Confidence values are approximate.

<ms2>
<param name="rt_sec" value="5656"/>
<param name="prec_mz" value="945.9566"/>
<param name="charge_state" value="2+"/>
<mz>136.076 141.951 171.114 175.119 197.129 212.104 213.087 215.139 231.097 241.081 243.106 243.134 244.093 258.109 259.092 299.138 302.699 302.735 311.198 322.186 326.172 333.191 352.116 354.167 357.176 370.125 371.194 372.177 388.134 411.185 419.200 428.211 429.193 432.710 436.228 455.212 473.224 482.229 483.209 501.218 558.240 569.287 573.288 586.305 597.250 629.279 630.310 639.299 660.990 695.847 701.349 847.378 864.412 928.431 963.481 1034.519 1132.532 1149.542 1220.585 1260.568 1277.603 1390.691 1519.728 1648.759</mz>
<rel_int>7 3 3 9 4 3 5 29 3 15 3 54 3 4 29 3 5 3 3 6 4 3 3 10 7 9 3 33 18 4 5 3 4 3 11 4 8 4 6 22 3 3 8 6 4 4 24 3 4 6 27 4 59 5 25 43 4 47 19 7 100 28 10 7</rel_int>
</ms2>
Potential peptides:
* IEEELGADAVYAGHNFR (prob. 99%)
Modifications: none
Theoretical neutral mass: 1889.8908 Da
Error: +4.2 ppm
Cleavages seen: 15 of 16
Protein: Enolase (enol-1, Q27527)
Location: 414-430
Taxon: Caenorhabditis elegans
Precursor neutral mass: 1889.899 Da
Residues the ladder does not order: I1-E2
Fragment assignments: y1 +R 175.12, y2 +F 322.19, y3 +N 436.23, y4 +H 573.29, y5 +G 630.31, y6 +A 701.35, y7 +Y 864.41, y8 +V 963.48, y9 +A 1034.52, y10 +D 1149.54, y11 +A 1220.59, y12 +G 1277.60, y12++ 639.30, y13 +L 1390.69, y13++ 695.85, y14 +E 1519.73, y15 +E 1648.76, b2 +IE 243.13, b3 +E 372.18, b4 +E 501.22, b9 928.43, y3-NH3 419.20, y7-NH3 847.38, y12-NH3 1260.57, b3-H2O 354.17, b4-H2O 483.21, a2 215.14, a4 473.22, int LG 171.11, int EE-CO 231.10, int EE-H2O 241.08, int GAD 244.09, int ADA 258.11, int EE 259.09, int LGAD 357.18, int EEE-H2O 370.13, int ELGA 371.19, int EEE 388.13, immonium Y 136.08

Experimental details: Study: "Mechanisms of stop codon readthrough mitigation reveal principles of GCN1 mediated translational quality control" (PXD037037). Species in the dataset: Caenorhabditis elegans and Homo sapiens. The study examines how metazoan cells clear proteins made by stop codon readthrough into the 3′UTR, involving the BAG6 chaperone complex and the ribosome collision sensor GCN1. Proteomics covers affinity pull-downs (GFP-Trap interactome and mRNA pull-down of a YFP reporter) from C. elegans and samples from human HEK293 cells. Protease: trypsin. Acquisition: HCD on Q Exactive HF.